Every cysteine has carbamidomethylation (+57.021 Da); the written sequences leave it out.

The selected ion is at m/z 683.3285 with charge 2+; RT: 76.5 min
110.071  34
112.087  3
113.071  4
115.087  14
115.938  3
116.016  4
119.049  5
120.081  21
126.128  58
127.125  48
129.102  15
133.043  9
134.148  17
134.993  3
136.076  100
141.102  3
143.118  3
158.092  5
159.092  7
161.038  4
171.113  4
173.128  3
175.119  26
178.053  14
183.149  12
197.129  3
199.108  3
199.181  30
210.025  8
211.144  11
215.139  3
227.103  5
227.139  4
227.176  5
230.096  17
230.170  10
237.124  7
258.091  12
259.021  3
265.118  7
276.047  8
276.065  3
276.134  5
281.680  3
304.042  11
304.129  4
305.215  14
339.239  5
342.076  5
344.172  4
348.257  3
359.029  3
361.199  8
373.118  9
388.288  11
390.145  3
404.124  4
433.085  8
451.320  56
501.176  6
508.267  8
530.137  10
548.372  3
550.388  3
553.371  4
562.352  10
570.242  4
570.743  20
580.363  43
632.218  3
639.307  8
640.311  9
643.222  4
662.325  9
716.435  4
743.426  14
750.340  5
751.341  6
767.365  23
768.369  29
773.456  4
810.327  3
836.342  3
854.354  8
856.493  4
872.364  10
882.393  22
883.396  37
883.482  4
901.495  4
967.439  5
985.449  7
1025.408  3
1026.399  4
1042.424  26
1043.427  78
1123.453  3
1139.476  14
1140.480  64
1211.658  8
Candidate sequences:
1) LLPCDQMFWR [very high]
Modified residues: only the fixed ones
Theoretical neutral mass: 1364.6369 Da
Explained intensity: 18%
Bond coverage: 8 of 9
Precursor neutral mass: 1364.642 Da
Peak identities:
immonium R-NH3: 112.087
immonium F: 120.081
immonium C(cam): 133.043
y_1-NH3: 158.092
immonium W: 159.092
y_1: 175.119
a_2: 199.181
b_2: 227.176
y_2-NH3: 344.172
y_2: 361.199
y_3: 508.267
y_8++: 570.242
y_4: 639.307
y_5-NH3: 750.340
y_5: 767.365
y_6: 882.393
y_7: 1042.424
y_8: 1139.476

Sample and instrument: The study covers Acyrthosiphon pisum and Mus musculus. Experimental condition: material: tissue membrane protein fraction (pooled TMT mix of six tissues); tmt channels: kidney, heart, brain, liver, brown adipose tissue, white adipose tissue (2 replicates each), tissue mixture; extract: SDC-ACE enriched de-palmitoylated peptides; method: TMTpro labelling, high pH RP fractionation, Orbitrap Exploris 480, HCD; fraction: high pH fraction 03. Digestion protease: trypsin. The technique used to fragment the peptides was HCD.